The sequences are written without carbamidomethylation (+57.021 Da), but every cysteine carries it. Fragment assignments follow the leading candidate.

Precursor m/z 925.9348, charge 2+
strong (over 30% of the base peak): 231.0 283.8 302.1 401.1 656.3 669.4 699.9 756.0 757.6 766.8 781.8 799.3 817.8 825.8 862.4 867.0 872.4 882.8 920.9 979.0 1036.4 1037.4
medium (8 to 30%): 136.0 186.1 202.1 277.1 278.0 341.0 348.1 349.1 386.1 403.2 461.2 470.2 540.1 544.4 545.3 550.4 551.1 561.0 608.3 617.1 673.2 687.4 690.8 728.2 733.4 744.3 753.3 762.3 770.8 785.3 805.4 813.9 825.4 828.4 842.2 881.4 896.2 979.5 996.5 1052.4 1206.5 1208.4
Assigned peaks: y4 348.1; y5 461.2; y11 1206.5; y12++ 669.4; b2 231.0; b3 302.1; b4 401.1; y2-H2O 186.1
Best hit: TEAVLMDENCQVLGSGK
Est. probability: 90%
Close rivals: none found
Elemental formula: C75H127N21O29S2; Calculated monoisotopic mass: 1849.8550 Da; Error: +0.0 ppm; Cleavages seen: 7 of 16; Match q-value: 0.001; Protein: ATPase, BadF/BadG/BcrA/BcrD type (Tery_2501, Q111W6); Location: 16-32; Neutral mass: 1849.855 Da

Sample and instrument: The sample under study is from Trichodesmium erythraeum IMS101. Experimental condition: strain: IMS101. Peptides were generated by digestion with trypsin. Recorded on Orbitrap Fusion. Fragment m/z values are accurate only to about 0.5.